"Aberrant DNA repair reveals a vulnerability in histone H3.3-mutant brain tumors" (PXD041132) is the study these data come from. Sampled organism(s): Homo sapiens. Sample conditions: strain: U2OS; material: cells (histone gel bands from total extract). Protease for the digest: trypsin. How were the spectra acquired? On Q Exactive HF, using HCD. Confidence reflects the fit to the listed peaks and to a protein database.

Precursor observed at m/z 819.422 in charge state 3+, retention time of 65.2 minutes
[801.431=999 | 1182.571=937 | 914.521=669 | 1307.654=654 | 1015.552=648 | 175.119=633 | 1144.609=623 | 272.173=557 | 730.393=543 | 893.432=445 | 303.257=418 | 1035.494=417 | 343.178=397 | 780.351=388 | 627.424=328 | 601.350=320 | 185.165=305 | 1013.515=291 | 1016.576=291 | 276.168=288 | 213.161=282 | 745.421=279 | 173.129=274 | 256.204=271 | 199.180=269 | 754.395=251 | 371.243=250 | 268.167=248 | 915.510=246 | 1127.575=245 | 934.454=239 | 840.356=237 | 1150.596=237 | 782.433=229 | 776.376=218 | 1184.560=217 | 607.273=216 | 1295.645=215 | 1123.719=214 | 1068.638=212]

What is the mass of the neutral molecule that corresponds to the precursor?
It is 2455.244 Da, since (m/z − 1.00728) × 3 gives that value.

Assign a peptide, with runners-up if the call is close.
LNHNDWIKQYETLAEMVVPR
Match probability: 99%
Other contenders: none found

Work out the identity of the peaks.
mz,ion
175.119,y1
272.173,y2
371.243,y3
601.350,y5
730.393,y6
780.351,b6
801.431,y7
893.432,b7
914.521,y8
1015.552,y9
1127.575,y10-NH3
1144.609,y10
1307.654,y11

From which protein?
V-type proton ATPase subunit C 1 (ATP6V1C1, P21283), residues 192 to 211.